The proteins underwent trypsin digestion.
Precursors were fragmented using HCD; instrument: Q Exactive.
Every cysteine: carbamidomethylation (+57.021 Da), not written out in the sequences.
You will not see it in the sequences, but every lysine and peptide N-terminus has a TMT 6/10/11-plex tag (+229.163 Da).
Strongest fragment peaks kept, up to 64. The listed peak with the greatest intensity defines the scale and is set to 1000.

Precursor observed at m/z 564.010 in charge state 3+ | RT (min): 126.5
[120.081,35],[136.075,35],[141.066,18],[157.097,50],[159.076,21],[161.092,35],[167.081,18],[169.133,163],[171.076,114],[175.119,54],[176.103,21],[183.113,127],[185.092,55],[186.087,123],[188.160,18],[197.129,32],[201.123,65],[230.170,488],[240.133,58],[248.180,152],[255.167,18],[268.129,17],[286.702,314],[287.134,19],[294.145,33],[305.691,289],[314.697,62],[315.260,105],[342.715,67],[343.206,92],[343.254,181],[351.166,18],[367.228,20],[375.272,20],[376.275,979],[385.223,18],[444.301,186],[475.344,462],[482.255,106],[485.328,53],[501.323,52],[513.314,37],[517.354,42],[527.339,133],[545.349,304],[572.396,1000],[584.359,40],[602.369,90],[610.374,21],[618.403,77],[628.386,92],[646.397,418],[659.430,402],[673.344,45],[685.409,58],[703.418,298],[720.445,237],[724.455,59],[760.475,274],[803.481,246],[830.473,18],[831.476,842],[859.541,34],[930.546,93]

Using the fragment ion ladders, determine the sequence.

With a charge of 3+, the precursor at m/z 564.010 amounts to 1689.008 Da as a neutral molecule.

Take water plus a proton (19.018) as the start and read the y series from the C-terminus:
y1 376.275: +357.257 = K(+229.16)
y2 475.344: +99.069 = V
y3 572.396: +97.052 = P
y4 659.430: +87.034 = S
y5 760.475: +101.045 = T
y6 859.541: +99.066 = V
Delta mass, final y ion to intact peptide (MH+): 830.47 = a stretch that the mass alone does not identify

b ladder (N-terminus first), start = proton (1.007):
b1 343.254: +342.247 = L/I with the terminal +229.16
b2 444.301: +101.047 = T
b3 545.349: +101.048 = T
b4 646.397: +101.048 = T
b5 703.418: +57.021 = G
b6 831.476: +128.058 = Q
b7 930.546: +99.070 = V

Record: peptide LTTTGQVTSPVK, matched; mass 1689.008 Da, calculated. Note that the steps do not separate L from I.

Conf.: 99%
Peak annotations: internal-TG-H2O = 141.066 | internal-SP-CO = 157.097 | internal-TG = 159.076 | internal-SP-H2O = 167.081 | internal-PV-CO = 169.133 | internal-VT-H2O = 183.113 | internal-SP = 185.092 | internal-GQ = 186.087 | internal-PV = 197.129 | internal-VT = 201.123 | intact tag = 230.170 | y3(2+) = 286.702 | internal-TGQ = 287.134 | a1 = 315.260 | b1 = 343.254 | y1 = 376.275 | b2 = 444.301 | y2 = 475.344 | a3 = 517.354 | b3-H2O = 527.339 | b3 = 545.349 | y3 = 572.396 | a4 = 618.403 | b4-H2O = 628.386 | b4 = 646.397 | y4 = 659.430 | b5-H2O = 685.409 | b5 = 703.418 | y5 = 760.475 | a6 = 803.481 | b6 = 831.476 | y6 = 859.541 | b7 = 930.546